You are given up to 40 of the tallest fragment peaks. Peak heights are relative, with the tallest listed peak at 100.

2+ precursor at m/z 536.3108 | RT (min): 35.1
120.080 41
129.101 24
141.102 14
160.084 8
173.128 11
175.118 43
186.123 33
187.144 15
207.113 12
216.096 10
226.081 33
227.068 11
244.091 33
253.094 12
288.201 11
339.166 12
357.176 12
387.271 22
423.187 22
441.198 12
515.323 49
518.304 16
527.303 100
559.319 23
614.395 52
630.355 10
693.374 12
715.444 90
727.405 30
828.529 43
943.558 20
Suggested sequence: QDLTVQVIR, probability 99%
Modified residues: none
Molecular formula: C46H82N14O15
Monoisotopic mass: 1070.6084 Da
Cleavages seen: 8 of 8
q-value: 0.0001
From protein: SAC3/GANP/THP3 conserved domain-containing protein (hpo-10, H2KZ29)
Residues: 458-466
Observed mass: 1070.607 Da
Peaks accounted for: 527.303 = precursor-H2O++ | 715.444 = y6 | 614.395 = y5 | 515.323 = y4 | 175.118 = y1 | 828.529 = y7 | 226.081 = b2-H2O | 244.091 = b2 | 387.271 = y3 | 943.558 = y8 | 339.166 = b3-H2O | 441.198 = b4-NH3 | 357.176 = b3 | 288.201 = y2 | 227.068 = b2-NH3 | 216.096 = a2

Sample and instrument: The sample material stems from Caenorhabditis elegans. Experimental condition: material: embryos; treatment: heat stress (26 °C); extract: GFP-Trap immunoprecipitation. The protease used was trypsin. The instrument in this experiment was Orbitrap Exploris 480; ions were fragmented by HCD.